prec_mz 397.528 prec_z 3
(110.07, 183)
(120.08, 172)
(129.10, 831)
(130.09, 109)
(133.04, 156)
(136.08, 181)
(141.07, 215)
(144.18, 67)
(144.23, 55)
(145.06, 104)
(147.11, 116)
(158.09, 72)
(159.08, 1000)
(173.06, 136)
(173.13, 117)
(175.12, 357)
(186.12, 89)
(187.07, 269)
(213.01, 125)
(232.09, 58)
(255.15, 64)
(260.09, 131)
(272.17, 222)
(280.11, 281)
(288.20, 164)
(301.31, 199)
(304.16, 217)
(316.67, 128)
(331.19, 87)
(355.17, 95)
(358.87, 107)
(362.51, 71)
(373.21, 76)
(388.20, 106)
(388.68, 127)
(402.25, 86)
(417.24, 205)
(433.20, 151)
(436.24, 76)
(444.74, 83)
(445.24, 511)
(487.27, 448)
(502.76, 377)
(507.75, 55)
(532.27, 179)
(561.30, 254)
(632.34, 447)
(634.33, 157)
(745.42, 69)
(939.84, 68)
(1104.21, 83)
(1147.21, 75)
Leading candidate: DADGSLAKEER (almost certain)
Elemental formula: C47H79N15O21
Theoretical neutral mass: 1189.5575 Da
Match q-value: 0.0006
Protein's organism: Homo sapiens
Neutral mass: 1189.562 Da
Peak identities: 145.06: internal GS | 158.09: y1-NH3 | 159.08: a2 | 173.06: internal DG | 175.12: y1 | 187.07: b2 | 260.09: internal DGS | 304.16: y2 | 316.67: y5 2+ | 373.21: y6 2+ | 433.20: y3 | 436.24: y8-H2O 2+ | 445.24: y8 2+ | 502.76: y9 2+ | 561.30: y4 | 632.34: y5 | 745.42: y6

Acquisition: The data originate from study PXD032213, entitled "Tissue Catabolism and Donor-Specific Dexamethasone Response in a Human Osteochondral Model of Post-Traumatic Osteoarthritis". Species of origin: Homo sapiens. Recorded for this sample: material: explant culture medium; clinical group: normal (Collins grade 0-1); treatment: no treatment; time: pooled medium days 3-21; medium: low-glucose phenol red-free DMEM. The protease here was trypsin. Which instrument and fragmentation? Q Exactive HF-X and HCD.